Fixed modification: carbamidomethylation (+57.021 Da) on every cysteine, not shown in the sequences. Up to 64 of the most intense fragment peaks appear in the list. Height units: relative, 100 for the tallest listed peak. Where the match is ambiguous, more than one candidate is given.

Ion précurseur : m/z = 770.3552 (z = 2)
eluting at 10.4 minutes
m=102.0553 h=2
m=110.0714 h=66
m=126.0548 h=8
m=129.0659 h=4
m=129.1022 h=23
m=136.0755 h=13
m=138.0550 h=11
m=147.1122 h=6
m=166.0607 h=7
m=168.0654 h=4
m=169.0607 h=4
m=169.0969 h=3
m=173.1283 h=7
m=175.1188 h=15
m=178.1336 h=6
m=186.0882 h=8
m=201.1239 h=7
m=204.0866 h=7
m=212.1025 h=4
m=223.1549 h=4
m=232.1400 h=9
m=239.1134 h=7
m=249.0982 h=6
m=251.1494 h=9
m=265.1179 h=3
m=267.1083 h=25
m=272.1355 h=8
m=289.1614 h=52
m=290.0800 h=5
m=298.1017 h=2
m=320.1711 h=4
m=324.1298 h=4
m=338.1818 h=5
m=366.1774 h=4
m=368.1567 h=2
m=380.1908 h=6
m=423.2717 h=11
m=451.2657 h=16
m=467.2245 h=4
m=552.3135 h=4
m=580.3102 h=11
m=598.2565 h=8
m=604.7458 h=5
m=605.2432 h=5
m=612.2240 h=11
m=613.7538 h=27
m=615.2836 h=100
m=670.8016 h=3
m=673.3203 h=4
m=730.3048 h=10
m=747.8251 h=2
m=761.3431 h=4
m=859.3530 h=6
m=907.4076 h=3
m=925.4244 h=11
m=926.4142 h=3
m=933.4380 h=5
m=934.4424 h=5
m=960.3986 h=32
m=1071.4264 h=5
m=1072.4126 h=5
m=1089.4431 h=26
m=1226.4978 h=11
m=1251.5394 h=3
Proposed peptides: {"LSIHETEDPNDNR": "99%"}
Modifications: none; Formula: C62H98N20O26; Error: -0.2 ppm; Share of listed intensity explained: 77%; Cleavages seen: 9 of 12; Protein: Sodium/potassium-transporting ATPase subunit alpha-3 (ATP1A3, P13637); Protein's organism: Homo sapiens; Precursor neutral mass: 1538.696 Da
Ions assigned: {"102.0553": "imm(E)", "110.0714": "imm(H)", "173.1283": "a2", "175.1188": "y1", "201.1239": "b2", "212.1025": "PN internal", "223.1549": "IH-CO internal", "239.1134": "HE-CO internal", "249.0982": "HE-H2O internal", "251.1494": "IH internal", "267.1083": "HE internal", "272.1355": "y2-NH3", "289.1614": "y2", "320.1711": "SIH-H2O internal", "338.1818": "SIH internal", "368.1567": "HET internal", "380.1908": "IHE internal", "423.2717": "a4", "451.2657": "b4", "467.2245": "SIHE internal", "552.3135": "a5", "580.3102": "b5", "598.2565": "y5-NH3", "604.7458": "y10-H2O^2", "605.2432": "y10-NH3^2", "613.7538": "y10^2", "615.2836": "y5", "730.3048": "y6", "761.3431": "p-H2O^2", "859.3530": "y7", "907.4076": "b8-H2O", "925.4244": "b8", "960.3986": "y8", "1071.4264": "y9-H2O", "1072.4126": "y9-NH3", "1089.4431": "y9", "1226.4978": "y10", "1251.5394": "b11"}

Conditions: This one is from Homo sapiens. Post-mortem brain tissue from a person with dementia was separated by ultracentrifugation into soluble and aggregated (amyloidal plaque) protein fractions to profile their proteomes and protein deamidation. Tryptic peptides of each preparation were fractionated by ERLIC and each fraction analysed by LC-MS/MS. Sample conditions: run type: fraction series; material: post-mortem brain tissue; clinical group: dementia; fraction: ERLIC fraction 12. Fragment ions were generated by HCD.